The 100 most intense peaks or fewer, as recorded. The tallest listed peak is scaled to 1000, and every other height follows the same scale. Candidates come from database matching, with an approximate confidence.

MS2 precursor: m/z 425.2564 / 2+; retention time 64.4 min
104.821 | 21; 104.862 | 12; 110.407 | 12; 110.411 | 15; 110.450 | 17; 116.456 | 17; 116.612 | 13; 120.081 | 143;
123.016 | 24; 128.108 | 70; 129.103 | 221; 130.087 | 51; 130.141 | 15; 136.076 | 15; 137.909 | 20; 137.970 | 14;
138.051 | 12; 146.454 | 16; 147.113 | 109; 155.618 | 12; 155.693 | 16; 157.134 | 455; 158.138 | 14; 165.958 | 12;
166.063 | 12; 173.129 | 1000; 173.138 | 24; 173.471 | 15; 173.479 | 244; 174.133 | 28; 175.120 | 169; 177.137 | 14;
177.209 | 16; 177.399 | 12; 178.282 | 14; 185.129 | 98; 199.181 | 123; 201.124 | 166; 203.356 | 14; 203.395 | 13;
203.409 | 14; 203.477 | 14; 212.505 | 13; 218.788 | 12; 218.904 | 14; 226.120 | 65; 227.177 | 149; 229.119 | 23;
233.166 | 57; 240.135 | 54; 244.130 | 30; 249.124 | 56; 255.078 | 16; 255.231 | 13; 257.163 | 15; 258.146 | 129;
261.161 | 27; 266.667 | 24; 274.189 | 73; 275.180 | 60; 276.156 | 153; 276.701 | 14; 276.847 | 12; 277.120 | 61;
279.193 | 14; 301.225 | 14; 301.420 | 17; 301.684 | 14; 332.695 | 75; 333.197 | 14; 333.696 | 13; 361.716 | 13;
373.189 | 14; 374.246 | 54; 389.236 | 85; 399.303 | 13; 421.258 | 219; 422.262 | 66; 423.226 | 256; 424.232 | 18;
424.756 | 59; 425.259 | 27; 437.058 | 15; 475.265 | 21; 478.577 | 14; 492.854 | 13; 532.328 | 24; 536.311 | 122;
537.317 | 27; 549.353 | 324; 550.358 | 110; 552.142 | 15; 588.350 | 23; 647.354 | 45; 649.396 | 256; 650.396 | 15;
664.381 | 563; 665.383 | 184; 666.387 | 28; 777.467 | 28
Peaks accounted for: 147.113 (y(1)+ +K) | 276.156 (y(2)+ +E) | 423.226 (y(3)+ +F) | 536.311 (y(4)+ +L) | 649.396 (y(5)+ +L) | 201.124 (b(2)+ +SI) | 129.103 (y(1)-H2O+) | 130.087 (y(1)-NH3+) | 258.146 (y(2)-H2O+) | 173.129 (a(2)+) | 425.259 (precursor++) | 374.246 (int LLF) | 120.081 (imm. F) | 424.232 (y(3)+ M+1) | 537.317 (y(4)+ M+1) | 650.396 (y(5)+ M+1)
Candidate peptides:
1) SILLFEK - 0.90
Modifications: none
Theoretical neutral mass: 848.5008 Da
Precursor error: -2.9 ppm
Bond coverage: 5 of 6
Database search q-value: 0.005
Protein: Lipoprotein, putative (DVU_3352, Q725S2)
Location: 112-118
Organism: Nitratidesulfovibrio vulgaris
Order not fixed by the main ion series: S1-I2
Likely also present: ALDKFVR (2+), giving 175.120 (y(1)+) | 185.129 (b(2)+) | 274.189 (y(2)+) | 421.258 (y(3)+) | 549.353 (y(4)+) | 664.381 (y(5)+) | 777.467 (y(6)+)

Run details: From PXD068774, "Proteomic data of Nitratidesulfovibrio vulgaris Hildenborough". The sample was obtained from Nitratidesulfovibrio vulgaris str. Hildenborough. Recorded for this sample: strain: Hildenborough DSM 644; material: whole cell pellet; treatment: no sulfamethoxazole; dose: 0 µM; medium: hydrogen, acetate, sulfate; time: day 31, late stationary phase; extract: tryptic digest of crude extract. Enzyme used for proteolysis: trypsin. The spectra come from Orbitrap Fusion, and fragmentation was by HCD.